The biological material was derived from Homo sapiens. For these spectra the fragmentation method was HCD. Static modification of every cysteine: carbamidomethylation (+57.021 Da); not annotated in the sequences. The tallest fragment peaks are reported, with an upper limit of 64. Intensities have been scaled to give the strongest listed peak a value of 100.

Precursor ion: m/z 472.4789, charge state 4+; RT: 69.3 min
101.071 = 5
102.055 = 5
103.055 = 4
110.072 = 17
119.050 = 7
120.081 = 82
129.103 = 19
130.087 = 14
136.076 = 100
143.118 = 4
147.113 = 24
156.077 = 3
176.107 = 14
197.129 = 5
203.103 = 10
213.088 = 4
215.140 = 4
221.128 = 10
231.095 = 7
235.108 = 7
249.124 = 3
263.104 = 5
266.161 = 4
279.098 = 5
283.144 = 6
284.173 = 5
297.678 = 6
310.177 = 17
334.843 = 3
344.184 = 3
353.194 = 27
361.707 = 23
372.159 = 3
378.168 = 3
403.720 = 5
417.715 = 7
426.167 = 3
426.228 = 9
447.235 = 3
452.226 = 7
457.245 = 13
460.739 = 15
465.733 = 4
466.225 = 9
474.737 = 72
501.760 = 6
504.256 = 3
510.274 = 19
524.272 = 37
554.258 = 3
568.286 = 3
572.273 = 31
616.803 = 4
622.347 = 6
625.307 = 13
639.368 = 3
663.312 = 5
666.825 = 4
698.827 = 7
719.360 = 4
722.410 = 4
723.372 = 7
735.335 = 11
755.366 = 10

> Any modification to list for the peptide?
Yes, it is modified: oxidation on M5.

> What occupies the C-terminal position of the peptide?
The residue is lysine (K).

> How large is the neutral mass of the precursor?
1885.886 Da, calculated as (m/z − 1.00728) × 4.

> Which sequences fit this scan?
FTEIM[+15.9949]NQREQFYHK [99%]

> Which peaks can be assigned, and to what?
136.076 = Y immonium | 120.081 = F immonium | 147.113 = y1 | 129.103 = y1-H2O | 110.072 = H immonium | 130.087 = y1-NH3 | 625.307 = y9++ | 221.128 = a2 | 755.366 = y11++ | 466.225 = y10+++ | 698.827 = y10++ | 723.372 = y11-CH4SO++ | 284.173 = y2 | 101.071 = Q immonium | 102.055 = E immonium | 666.825 = y10-CH4SO++ | 616.803 = y9-NH3++ | 266.161 = y2-H2O | 504.256 = y7++ | 568.286 = y8++ | 378.168 = b3 | 344.184 = internal-TEI | 249.124 = b2 | 447.235 = y3

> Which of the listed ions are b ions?
b2 and b3.

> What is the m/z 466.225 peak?
mz=466.225; ion=y10+++; description=the last 10 residues (MNQREQFYHK), charge 3+